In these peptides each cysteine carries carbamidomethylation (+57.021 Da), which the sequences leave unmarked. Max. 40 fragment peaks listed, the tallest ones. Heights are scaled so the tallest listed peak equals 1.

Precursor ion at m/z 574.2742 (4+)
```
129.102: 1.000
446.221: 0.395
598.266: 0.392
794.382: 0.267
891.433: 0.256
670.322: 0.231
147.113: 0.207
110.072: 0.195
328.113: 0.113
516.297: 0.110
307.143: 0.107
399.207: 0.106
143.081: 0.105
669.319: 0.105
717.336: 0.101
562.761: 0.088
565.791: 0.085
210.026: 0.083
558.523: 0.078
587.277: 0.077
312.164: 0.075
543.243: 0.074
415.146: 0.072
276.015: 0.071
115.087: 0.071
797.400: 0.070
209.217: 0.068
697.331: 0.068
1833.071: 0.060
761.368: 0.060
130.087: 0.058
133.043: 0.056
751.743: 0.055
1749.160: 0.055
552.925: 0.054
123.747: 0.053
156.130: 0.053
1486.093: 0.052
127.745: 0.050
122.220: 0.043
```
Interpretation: RPM(ox)GQM(ox)KPDDSKPPVYGACK (good, 90%)
Molecular formula: C96H156N28O31S3
Matched intensity: 59%
Bond coverage: 7 of 19
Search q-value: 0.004
Observed mass: 2293.068 Da
Peak labels:
y1-18 129.102
y1-17 130.087
imm. C(cam) 133.043
y1 147.113
y2 307.143
int PDD 328.113
int PDDS 415.146
y8^2 446.221
y5 598.266
y6 697.331
y13^2 717.336
y7 794.382
b7-64 797.400
y8 891.433

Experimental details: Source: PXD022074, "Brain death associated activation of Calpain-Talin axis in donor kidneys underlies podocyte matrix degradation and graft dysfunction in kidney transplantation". The biological source of the sample is Homo sapiens. Conditions of this sample: run type: fraction series; material: kidney cortex biopsy, pooled; fraction: gel slice 14. The peptides come from proteins digested with trypsin. What were the spectra measured on? Q Exactive HF.